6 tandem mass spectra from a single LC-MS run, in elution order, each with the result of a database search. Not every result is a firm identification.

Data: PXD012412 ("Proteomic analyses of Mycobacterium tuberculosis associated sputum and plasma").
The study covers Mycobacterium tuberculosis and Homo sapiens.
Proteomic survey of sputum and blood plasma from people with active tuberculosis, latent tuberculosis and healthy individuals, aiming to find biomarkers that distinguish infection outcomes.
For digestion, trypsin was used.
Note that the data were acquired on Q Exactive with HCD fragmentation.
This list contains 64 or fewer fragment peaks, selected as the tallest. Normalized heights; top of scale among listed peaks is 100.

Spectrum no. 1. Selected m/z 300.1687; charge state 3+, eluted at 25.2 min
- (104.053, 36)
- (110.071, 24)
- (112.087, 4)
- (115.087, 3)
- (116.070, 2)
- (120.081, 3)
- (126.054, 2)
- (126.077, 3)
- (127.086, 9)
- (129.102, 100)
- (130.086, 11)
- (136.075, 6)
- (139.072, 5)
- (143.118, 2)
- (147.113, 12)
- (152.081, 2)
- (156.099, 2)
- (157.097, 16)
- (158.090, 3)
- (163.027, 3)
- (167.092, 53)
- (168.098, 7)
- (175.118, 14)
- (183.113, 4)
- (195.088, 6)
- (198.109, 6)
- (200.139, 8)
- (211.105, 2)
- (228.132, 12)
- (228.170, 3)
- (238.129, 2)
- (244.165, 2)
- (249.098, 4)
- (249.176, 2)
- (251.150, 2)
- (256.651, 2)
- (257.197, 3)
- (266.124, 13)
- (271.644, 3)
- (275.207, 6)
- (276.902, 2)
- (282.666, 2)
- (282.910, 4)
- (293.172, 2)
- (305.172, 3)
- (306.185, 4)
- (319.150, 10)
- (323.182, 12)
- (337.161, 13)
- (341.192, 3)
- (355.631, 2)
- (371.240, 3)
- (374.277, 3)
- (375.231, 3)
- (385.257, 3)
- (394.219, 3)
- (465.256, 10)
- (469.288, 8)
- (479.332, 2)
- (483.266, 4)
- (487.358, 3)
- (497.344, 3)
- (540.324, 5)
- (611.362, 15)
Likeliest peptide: MGVAAH(cam)KK
Chance of being right: 75%
Other candidates: none of these 25%
Annotation: y1-H2O (129.102) | Imm-M (104.053) | Imm-H (110.071) | y5 (611.362) | int. AAH(cam) (337.161) | int. GVA (228.132) | y1 (147.113) | y1-NH3 (130.086) | int. AAH(cam)K (465.256) | y3 (469.288) | y2 (275.207) | y4 (540.324) | y5 2+ (306.185) | int. AH(cam)K (394.219) | y2-H2O (257.197)

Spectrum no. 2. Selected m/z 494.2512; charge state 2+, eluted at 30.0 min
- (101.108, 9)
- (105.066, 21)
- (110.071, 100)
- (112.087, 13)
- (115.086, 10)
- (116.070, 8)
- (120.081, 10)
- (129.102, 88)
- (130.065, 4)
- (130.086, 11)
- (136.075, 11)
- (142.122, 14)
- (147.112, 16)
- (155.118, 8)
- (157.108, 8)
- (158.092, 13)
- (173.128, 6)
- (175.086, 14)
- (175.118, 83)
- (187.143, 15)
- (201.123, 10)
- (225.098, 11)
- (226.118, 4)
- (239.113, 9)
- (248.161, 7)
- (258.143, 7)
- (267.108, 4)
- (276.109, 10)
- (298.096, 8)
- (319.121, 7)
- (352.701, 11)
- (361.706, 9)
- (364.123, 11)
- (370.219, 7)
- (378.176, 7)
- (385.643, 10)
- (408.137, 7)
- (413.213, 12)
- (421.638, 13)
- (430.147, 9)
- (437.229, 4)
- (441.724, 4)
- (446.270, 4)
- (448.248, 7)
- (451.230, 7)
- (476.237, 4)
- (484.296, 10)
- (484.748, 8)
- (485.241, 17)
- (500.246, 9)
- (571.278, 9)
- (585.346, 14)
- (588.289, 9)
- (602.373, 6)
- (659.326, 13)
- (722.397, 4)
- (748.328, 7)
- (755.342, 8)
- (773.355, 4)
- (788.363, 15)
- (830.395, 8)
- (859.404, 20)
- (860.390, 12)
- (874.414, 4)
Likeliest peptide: KAEAHFER
Chance of being right: 99%
Molecular formula: C43H66N14O13; Protein's organism: Homo sapiens; Cleavage: one end was not made by the enzyme; Residues the ladder does not order: F6-E7
Annotation: Imm-H (110.071) | y1 (175.118) | y7 (859.404) | y6 (788.363) | y1-NH3 (158.092) | Imm-R-NH3 (112.087) | y5 (659.326) | Imm-F (120.081) | a1 (101.108) | y4 (588.289) | y1-H2O (157.108) | y3 (451.230)

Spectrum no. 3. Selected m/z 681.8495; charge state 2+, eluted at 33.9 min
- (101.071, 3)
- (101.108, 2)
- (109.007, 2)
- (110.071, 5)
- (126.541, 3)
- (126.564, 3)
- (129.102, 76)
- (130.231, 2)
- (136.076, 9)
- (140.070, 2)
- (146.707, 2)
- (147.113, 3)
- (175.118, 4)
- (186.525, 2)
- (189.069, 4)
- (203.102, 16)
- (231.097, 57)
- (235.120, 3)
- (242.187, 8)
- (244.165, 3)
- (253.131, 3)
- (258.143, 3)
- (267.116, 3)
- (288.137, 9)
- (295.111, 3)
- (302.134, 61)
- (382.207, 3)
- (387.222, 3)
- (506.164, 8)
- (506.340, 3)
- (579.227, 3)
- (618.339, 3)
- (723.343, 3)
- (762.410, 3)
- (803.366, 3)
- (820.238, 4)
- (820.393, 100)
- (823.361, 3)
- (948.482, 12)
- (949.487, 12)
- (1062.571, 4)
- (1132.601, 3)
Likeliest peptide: TEALKPYSSGGPR
Chance of being right: 98%
Molecular formula: C59H95N17O20; Protein's organism: Homo sapiens; Cleavage: one end was not made by the enzyme; Residues the ladder does not order: T1-E2, Y7-P12
Annotation: y8 (820.393) | b3 (302.134) | b2 (231.097) | a2 (203.102) | y9 isotope (949.487) | y9 (948.482) | Imm-Y (136.076) | int. LK (242.187) | y1 (175.118) | y7 (723.343) | y8-NH3 (803.366) | y11 (1132.601) | Imm-K (101.108)

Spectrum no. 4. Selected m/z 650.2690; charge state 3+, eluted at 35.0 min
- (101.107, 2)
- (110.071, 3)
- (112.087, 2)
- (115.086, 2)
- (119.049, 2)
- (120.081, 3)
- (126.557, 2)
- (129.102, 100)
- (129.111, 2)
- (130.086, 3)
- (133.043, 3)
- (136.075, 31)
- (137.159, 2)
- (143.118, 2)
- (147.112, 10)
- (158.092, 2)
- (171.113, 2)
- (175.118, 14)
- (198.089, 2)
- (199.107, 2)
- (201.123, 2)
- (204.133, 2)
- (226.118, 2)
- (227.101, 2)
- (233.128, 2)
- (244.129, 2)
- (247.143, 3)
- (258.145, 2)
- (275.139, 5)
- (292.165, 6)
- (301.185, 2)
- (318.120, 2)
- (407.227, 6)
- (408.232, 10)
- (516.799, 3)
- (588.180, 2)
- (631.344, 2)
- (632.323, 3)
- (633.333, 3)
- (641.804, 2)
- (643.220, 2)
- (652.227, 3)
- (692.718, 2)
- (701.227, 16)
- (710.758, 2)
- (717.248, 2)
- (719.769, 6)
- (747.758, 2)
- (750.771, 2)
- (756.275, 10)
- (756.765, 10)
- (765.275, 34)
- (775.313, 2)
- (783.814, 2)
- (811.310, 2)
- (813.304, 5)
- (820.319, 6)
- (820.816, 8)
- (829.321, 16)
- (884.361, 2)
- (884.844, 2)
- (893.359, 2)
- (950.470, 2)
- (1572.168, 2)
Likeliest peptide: YKKPEC(cam)QSDWQC(cam)PGK with a calcium ion in place of two protons (+37.947 Da) (unlocalised)
Chance of being right: 90%
Protein's organism: Homo sapiens
Annotation: y1-H2O (129.102) | y12 2+ (765.275) | Imm-Y (136.075) | y13 2+ (829.321) | y1 (147.112) | y12-NH3 2+ (756.765) | y12-H2O 2+ (756.275) | y13-H2O 2+ isotope (820.816) | b2 (292.165) | y13-H2O 2+ (820.319) | b2-NH3 (275.139) | y10 2+ (652.227) | Imm-C(cam) (133.043) | y1-NH3 (130.086) | y10-H2O 2+ (643.220) | y2 (204.133) | y3 (301.185) | Imm-K (101.107) | y14-H2O 2+ (884.361)

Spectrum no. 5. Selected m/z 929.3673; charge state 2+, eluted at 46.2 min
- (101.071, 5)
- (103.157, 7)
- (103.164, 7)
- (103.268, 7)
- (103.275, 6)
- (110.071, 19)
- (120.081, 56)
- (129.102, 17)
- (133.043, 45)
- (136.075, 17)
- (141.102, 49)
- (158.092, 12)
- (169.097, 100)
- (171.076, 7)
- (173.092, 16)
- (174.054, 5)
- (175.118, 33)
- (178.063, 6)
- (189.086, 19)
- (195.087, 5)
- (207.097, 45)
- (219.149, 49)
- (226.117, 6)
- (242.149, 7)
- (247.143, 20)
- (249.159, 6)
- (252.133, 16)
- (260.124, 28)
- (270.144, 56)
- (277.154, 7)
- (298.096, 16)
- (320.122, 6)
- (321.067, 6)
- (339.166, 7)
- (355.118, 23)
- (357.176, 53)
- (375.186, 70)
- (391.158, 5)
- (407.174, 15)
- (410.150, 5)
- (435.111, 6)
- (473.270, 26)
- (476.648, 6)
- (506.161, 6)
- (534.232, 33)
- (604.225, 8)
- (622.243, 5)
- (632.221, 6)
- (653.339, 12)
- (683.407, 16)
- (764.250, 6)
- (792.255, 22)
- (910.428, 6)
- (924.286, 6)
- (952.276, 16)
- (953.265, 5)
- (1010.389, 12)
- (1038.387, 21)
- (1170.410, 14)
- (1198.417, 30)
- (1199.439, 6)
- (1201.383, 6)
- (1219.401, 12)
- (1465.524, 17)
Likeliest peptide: VFC(cam)C(cam)NYGHC(cam)PSTPATS
Chance of being right: 90%
Molecular formula: C77H112N22O26S3; Protein's organism: Homo sapiens; Cleavage: one end was not made by the enzyme; Residues the ladder does not order: V1-F2, C4-H8, P10-T12, P13-A14, T15-S16
Annotation: y4 (375.186) | Imm-F (120.081) | int. TPA (270.144) | y4-H2O (357.176) | a2 (219.149) | y2 (207.097) | Imm-C(cam) (133.043) | b9 (1198.417) | y3-H2O (260.124) | int. GHC(cam) (355.118) | b8 (1038.387) | b2 (247.143) | Imm-H (110.071) | y2-H2O (189.086) | Imm-Y (136.075) | int. TPA-H2O (252.133) | b3 (407.174) | a8 (1010.389) | int. C(cam)C(cam)N (435.111)

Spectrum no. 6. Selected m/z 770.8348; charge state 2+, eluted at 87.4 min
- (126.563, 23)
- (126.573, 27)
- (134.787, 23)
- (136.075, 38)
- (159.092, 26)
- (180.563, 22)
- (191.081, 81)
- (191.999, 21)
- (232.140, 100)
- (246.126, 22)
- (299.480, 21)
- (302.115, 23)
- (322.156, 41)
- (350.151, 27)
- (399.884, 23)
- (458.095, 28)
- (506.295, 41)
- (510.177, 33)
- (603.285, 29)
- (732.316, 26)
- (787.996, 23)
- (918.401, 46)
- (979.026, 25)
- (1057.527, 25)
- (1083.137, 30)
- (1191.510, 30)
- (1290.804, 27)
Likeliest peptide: YWC(cam)LWEGAQN(deam)GR
Chance of being right: 99%
Molecular formula: C69H93N19O20S; Protein's organism: Homo sapiens; Residues the ladder does not order: Y1-W2, G7-N10, G11-R12
Annotation: y2 (232.140) | y8 (918.401) | a2 (322.156) | Imm-Y (136.075) | b3 (510.177) | y10 (1191.510) | y6 (603.285) | b2 (350.151) | y7 (732.316) | Imm-W (159.092)